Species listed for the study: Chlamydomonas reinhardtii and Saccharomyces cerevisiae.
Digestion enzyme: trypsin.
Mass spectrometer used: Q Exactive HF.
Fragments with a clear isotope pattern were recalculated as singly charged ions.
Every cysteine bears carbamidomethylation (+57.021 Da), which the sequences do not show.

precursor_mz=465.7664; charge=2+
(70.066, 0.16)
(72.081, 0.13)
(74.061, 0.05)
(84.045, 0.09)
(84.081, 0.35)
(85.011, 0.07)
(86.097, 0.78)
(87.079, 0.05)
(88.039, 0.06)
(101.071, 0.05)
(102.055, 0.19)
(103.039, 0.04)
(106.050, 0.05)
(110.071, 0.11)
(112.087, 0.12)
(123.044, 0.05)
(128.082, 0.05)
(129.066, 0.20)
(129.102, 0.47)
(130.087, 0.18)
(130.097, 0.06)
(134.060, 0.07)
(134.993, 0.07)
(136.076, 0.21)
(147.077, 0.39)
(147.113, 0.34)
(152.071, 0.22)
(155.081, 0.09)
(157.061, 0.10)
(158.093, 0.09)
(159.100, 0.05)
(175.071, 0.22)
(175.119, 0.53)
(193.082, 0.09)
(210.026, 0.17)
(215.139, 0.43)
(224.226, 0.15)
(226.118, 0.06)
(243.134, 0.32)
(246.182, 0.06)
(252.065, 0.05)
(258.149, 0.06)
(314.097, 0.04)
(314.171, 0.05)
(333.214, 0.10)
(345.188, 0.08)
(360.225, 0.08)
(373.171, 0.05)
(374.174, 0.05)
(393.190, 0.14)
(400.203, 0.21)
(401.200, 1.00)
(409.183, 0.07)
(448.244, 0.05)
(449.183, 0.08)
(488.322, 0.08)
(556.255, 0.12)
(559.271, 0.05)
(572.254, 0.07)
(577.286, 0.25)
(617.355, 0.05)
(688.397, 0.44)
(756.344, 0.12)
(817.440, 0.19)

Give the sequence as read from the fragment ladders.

The 2+ precursor ion, m/z 465.7664, has neutral mass 929.518 Da.

Take water plus a proton (19.018) as the start and read the y series from the C-terminus:
y1 147.113: +128.095 = K
y2 246.182: +99.069 = V
y3 360.225: +114.043 = N
y4 488.322: +128.097 = K
y6 688.397: +200.075 = tentatively A + E, order unknown
y7 817.440: +129.043 = E
Beyond the last y ion, up to the whole peptide (MH+): 113.09 = L/I

In the b series, reading runs from the N-terminus and begins at a proton (1.007):
b2 243.134: +242.127 = tentatively E + L/I, or K + N, order unknown
b3 314.171: +71.037 = A

Between the cleavages of b 314.171 and y 488.322, by the precursor mass: 129.04 = E

IEAEKNVK matches; calculated mass 929.518 Da. The mass differences alone cannot distinguish L from I.

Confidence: near certain
Labelled peaks: 72.08: immonium V; 84.05: immonium E-18; 84.08: immonium K-17; 86.10: immonium L/I; 102.06: immonium E; 129.10: y(1)-18; 130.09: y(1)-17; 147.11: y(1); 215.14: a(2); 243.13: b(2); 246.18: y(2); 314.17: b(3); 360.23: y(3); 488.32: y(4); 688.40: y(6); 817.44: y(7)